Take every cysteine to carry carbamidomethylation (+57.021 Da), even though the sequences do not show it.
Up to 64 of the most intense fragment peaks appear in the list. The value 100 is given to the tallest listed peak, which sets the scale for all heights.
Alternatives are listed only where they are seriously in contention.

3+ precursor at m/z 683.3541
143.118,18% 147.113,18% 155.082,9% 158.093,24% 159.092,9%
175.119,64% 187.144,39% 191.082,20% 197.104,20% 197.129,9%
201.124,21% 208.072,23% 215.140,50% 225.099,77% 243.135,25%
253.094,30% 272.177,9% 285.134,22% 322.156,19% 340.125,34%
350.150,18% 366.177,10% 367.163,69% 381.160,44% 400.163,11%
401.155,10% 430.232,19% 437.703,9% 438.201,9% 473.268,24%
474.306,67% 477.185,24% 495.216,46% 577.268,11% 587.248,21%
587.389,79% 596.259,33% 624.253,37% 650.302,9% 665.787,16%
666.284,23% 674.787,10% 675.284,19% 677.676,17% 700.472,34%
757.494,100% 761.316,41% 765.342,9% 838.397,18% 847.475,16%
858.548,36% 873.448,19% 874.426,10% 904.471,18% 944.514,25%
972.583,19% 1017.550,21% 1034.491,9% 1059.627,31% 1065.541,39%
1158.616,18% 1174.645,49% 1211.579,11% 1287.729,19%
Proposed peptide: SHDHFHIDSNTGLISLVR
Match probability: 99%
Mods: none | Chemical formula: C89H138N28O28 | Precursor mass error: +8.3 ppm | Intensity explained: 61% | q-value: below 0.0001 | Protein: FAT atypical cadherin 1 (Fat1, A0A1L1SQU7) | Protein positions: 2354-2371 | Organism: Mus musculus | Neutral mass: 2047.040 Da
Ions assigned:
175.119	y1 +R
474.306	y4 +SLV
587.389	y5 +I
700.472	y6 +L
757.494	y7 +G
858.548	y8 +T
972.583	y9 +N
1059.627	y10 +S
1174.645	y11 +D
1287.729	y12 +I
225.099	b2 +SH
340.125	b3 +D
477.185	b4 +H
624.253	b5 +F
761.316	b6 +H
381.160	b6²⁺
437.703	b7²⁺ +I
495.216	b8²⁺ +D
674.787	b12²⁺
158.093	y1-NH3
665.787	b12-H2O²⁺
197.104	a2
596.259	a5
677.676	precursor-NH3³⁺
201.124	IS internal
253.094	HD internal
285.134	HF internal
366.177	HID internal
400.163	DHF internal
438.201	b7²⁺ iso1
666.284	b12-H2O²⁺ iso1

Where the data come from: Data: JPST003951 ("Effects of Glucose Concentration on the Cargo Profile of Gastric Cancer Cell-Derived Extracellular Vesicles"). This sample is of Mus musculus origin. Sample details: strain: GAN-KP gastric cancer cells; material: extracellular vesicles from conditioned medium. Digested with trypsin. Acquired on Q Exactive.